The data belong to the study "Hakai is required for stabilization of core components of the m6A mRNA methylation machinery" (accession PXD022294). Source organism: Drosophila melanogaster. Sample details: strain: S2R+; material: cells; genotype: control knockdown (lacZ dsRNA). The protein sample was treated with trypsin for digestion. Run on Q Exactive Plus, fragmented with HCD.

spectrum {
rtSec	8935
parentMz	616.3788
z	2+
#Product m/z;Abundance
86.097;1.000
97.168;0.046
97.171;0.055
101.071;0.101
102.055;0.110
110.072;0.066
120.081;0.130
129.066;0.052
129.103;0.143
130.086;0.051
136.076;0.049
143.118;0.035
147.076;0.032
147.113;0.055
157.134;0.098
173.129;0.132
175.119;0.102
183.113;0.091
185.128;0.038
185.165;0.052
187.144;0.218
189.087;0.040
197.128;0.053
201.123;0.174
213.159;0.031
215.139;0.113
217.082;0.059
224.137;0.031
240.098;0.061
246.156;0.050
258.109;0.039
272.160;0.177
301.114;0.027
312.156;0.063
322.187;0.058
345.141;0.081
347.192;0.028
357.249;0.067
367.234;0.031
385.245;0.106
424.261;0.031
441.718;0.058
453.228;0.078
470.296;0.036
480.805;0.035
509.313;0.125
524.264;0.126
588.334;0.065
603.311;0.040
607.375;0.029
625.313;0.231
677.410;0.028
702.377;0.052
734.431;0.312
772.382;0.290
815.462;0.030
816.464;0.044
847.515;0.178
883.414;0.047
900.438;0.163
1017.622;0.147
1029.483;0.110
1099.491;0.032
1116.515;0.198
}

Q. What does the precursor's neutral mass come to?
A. 1230.743 Da, which is the difference m/z − 1.00728 multiplied by 2.

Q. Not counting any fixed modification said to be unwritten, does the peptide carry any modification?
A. No, nothing to report.

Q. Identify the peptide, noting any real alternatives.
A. TLGLIGFINRK - 99%

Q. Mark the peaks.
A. 86.097 = imm. L/I, 120.081 = imm. F, 129.103 = y1-H2O, 130.086 = y1-NH3, 147.113 = y1, 187.144 = a2, 197.128 = b2-H2O, 215.139 = b2, 272.160 = b3, 357.249 = a4, 367.234 = b4-H2O, 385.245 = b4, 424.261 = y7 2+, 480.805 = y8 2+, 509.313 = y9 2+, 607.375 = prec-H2O 2+, 677.410 = y5, 734.431 = y6, 847.515 = y7, 1017.622 = y9

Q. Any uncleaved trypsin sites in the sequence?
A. 1, C-terminal to R10.

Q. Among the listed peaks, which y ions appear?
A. y1, y5, y6, y7, y8 and y9.

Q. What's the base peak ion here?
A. Identity of m/z 86.097: imm. L/I - the immonium ion of leucine or isoleucine.